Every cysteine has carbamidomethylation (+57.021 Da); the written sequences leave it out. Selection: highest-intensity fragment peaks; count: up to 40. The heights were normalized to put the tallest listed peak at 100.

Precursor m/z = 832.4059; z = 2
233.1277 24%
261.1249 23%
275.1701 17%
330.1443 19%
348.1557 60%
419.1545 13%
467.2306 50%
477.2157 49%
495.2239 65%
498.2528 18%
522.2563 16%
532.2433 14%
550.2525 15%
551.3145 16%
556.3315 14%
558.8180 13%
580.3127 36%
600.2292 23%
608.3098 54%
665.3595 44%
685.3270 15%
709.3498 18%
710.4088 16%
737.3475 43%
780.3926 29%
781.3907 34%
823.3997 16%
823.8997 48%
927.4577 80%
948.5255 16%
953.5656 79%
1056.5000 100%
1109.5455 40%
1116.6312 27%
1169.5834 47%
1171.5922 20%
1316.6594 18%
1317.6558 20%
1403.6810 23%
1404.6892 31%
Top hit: PYSFIEFDNYIQK
Chance of being right: 0.99
Modified residues: none
Monoisotopic mass: 1662.7930 Da
Share of listed intensity explained: 70%
Backbone bonds with an ion: 9 of 12
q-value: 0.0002
Annotation:
233.13: a2
261.12: b2
275.17: y2
330.14: b3-H2O
348.16: b3
467.23: a4
477.22: b4-H2O
495.22: b4
551.31: y4
580.31: a5
608.31: b5
665.36: y5
737.35: b6
780.39: y6
823.40: precursor-H2O++
823.90: precursor-NH3++
927.46: y7
1056.50: y8
1169.58: y9
1316.66: y10
1317.66: y10 iso1
1403.68: y11
1404.69: y11 iso1

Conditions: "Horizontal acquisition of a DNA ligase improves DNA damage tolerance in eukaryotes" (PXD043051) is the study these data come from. Sample origin: Adineta vaga. Experimental condition: material: whole animal soluble protein extract. Cleavage enzyme: trypsin. Instrument | timsTOF Pro.